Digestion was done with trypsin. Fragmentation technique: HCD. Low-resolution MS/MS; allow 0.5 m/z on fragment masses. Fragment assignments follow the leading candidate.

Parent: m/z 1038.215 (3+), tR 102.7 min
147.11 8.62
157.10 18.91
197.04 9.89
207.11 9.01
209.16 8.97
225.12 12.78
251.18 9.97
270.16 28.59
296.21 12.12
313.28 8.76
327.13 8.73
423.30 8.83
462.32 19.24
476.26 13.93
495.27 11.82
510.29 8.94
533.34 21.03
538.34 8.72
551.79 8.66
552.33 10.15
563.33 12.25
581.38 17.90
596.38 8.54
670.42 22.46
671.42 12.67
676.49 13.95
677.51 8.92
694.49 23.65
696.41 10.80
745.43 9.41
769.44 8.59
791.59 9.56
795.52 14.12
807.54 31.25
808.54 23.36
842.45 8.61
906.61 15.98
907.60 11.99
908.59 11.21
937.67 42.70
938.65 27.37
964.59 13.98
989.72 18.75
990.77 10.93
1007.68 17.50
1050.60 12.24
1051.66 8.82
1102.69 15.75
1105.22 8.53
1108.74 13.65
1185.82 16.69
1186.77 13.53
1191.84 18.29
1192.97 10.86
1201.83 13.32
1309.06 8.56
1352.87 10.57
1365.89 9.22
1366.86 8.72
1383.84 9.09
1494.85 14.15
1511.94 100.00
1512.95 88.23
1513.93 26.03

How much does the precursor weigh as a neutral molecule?
3111.623 Da. Working: subtract the proton mass 1.00728 from the m/z, then multiply by 3.

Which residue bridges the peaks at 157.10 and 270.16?
With a residue mass of 113.08, leucine or isoleucine (L/I) matches the gap of 113.06.

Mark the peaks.
147.11 = y(1) +K, 462.32 = y(4) +SLD, 533.34 = y(5) +A, 670.42 = y(6) +H, 769.44 = y(7) +V, 937.67 = y(9) +PA, 1185.82 = y(11) +FT, 1511.94 = y(14) +PND, 157.10 = b(1) +[Carbamyl]-L, 270.16 = b(2) +L, 581.38 = b(5) +SHS, 694.49 = b(6) +L, 807.54 = b(7) +L, 906.61 = b(8) +V, 1007.68 = b(9) +T, 1191.84 = b(11) +LA, 596.38 = b(11)++, 964.59 = b(17)++, 476.26 = b(4)-H2O, 563.33 = b(5)-H2O, 1102.69 = b(10)-H2O, 676.49 = b(6)-H2O or b(12)++, 989.72 = b(9)-H2O or b(27)+++, 671.42 = y(6) 13C, 938.65 = y(9) 13C, 1186.77 = y(11) 13C, 1192.97 = b(11) 13C, 1512.95 = y(14) 13C

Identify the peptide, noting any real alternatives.
[Carbamyl]-LLSHSLLVTLAC[Carbamidomethyl]HLPNDFTPAVHASLDK
Estimated confidence: 90%
Next best: none

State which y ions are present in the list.
y1, y4, y5, y6, y7, y9, y11 and y14.

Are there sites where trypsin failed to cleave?
Count: 0.